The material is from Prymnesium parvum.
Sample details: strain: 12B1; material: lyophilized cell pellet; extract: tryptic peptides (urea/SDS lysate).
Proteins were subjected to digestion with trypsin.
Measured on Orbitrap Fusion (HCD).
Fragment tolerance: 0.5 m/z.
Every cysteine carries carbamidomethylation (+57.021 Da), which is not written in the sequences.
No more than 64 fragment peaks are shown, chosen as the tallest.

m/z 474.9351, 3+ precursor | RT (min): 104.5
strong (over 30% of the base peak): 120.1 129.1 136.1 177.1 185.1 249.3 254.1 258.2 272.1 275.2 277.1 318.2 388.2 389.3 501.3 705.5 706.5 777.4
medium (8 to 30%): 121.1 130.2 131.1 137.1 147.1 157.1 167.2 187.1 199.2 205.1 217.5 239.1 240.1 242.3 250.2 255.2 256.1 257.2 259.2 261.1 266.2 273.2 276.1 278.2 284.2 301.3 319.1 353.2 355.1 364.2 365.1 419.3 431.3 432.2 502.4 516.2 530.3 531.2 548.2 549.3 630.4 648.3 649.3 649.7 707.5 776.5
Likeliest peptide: YLSPSVAGFLLQK - 0.99
PTMs: none
Elemental formula: C68H107N15O18
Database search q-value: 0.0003
Taxon: Prymnesium parvum
Observed mass: 1421.783 Da
What each peak is:
120.1 imm F
129.1 y1-H2O+
136.1 imm Y
147.1 y1+
249.3 a2+
257.2 y2-H2O+
275.2 y2+
277.1 b2+
353.2 y6++
364.2 b3+
388.2 y3+
501.3 y4+
530.3 y10++ or b5-H2O+
548.2 b5+
630.4 y12++ or y5-H2O+
648.3 y5+
705.5 y6+
776.5 y7+